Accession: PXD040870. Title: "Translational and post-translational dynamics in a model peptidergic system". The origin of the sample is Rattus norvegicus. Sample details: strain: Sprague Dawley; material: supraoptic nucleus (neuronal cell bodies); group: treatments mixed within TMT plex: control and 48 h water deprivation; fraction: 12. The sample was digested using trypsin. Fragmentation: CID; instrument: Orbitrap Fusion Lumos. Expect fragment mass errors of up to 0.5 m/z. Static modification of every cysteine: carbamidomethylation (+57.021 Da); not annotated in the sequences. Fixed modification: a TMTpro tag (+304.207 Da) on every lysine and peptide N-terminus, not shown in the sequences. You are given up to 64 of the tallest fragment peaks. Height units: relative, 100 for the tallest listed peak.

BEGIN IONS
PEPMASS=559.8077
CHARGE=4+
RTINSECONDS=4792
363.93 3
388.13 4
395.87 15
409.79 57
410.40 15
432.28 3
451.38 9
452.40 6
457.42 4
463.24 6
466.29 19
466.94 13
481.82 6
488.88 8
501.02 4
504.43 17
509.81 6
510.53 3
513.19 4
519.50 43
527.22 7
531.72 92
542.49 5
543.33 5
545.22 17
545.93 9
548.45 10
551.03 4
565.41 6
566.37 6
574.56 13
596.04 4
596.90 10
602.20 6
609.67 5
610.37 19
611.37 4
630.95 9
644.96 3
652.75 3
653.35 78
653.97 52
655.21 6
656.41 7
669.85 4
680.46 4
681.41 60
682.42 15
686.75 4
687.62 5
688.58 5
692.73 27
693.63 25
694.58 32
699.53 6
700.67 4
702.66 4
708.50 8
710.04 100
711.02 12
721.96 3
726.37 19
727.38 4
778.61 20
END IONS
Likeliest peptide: GTFAHLSELHCDKL 99%
Elemental formula: C87[13C]14H160N22[15N]4O28S
Theoretical neutral mass: 2235.1967 Da
Stretches of unproven order: G1-T2, S7-E8, H10-L14
What each peak is:
y9^2: 710.04
y8^2: 653.35
b4: 681.41
b5^2: 409.79
y10^3: 519.50
y10^2: 778.61
b6^2: 466.29
b3: 610.37
b4 isotope: 682.42
b8^2: 574.56
b9^2: 630.95
y5^2: 488.88
b2: 463.24
b3 isotope: 611.37